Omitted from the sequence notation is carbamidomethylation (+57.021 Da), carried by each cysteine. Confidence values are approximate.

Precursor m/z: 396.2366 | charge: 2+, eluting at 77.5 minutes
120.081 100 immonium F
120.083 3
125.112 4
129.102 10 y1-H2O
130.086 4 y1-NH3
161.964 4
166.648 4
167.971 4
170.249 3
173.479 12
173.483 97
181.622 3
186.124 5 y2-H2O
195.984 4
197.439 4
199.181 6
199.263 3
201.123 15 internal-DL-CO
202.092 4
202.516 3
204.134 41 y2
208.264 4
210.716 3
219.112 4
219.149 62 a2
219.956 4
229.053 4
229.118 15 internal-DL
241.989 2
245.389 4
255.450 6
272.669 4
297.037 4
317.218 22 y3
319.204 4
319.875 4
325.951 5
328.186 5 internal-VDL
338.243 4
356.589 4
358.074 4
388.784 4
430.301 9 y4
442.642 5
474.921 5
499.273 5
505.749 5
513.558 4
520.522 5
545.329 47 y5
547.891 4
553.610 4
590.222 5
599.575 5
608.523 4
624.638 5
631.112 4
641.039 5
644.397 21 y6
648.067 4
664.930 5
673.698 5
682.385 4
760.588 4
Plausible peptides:
  FVDLLGK	99%
Chemical formula: C38H62N8O10 | Precursor mass error: -0.3 ppm | Intensity explained: 53% | Bonds covered: 5 of 6 | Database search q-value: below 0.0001 | Neutral mass: 790.459 Da | Order not fixed by the main ion series: G6-K7

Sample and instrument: Species: Chlamydomonas reinhardtii. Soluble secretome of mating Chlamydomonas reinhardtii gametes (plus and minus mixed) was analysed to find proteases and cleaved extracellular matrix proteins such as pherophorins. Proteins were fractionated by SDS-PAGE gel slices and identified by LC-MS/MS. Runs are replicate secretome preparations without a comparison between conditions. Proteolysis: trypsin. Fragment spectra were generated by HCD and measured on Orbitrap Fusion.